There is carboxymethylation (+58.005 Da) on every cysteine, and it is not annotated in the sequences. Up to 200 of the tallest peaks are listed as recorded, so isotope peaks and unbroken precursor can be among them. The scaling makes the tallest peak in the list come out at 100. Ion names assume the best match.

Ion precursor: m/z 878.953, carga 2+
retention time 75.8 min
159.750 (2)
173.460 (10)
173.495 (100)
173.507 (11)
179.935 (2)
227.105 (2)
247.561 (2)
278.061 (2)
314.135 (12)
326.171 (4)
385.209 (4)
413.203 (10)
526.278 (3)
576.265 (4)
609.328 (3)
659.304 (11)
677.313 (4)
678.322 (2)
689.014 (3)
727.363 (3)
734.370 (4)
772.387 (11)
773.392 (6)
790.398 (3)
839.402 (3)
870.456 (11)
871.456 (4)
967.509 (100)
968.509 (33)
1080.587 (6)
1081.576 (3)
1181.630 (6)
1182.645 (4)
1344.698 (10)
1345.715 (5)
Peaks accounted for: y8 (870.456) | y9 (967.509) | y10 (1080.587) | y11 (1181.630) | y12 (1344.698) | b3 (314.135) | b4 (413.203) | b5 (576.265) | b6 (677.313) | b7 (790.398) | b6-H2O (659.304) | b7-H2O (772.387) | a4 (385.209) | int. PEV (326.171) | b6 isotope (678.322) | b7-H2O isotope (773.392) | y8 isotope (871.456) | y9 isotope (968.509)
Interpretation: SPEVYTLPPPAEELSK [high, 90%]
Modifications: none | Formula: C80H125N17O27 | Share of listed intensity explained: 60% | Bonds covered: 6 of 15 | Stretches of unproven order: S1-E3, P9-K16

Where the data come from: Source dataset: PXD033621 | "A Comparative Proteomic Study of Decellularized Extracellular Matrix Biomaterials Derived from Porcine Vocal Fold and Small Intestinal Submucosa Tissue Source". The origin of the sample is Sus scrofa. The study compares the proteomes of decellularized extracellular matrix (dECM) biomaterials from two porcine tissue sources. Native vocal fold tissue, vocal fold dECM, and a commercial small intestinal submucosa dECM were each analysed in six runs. Proteolysis: trypsin. Note that the instrument was Orbitrap Fusion.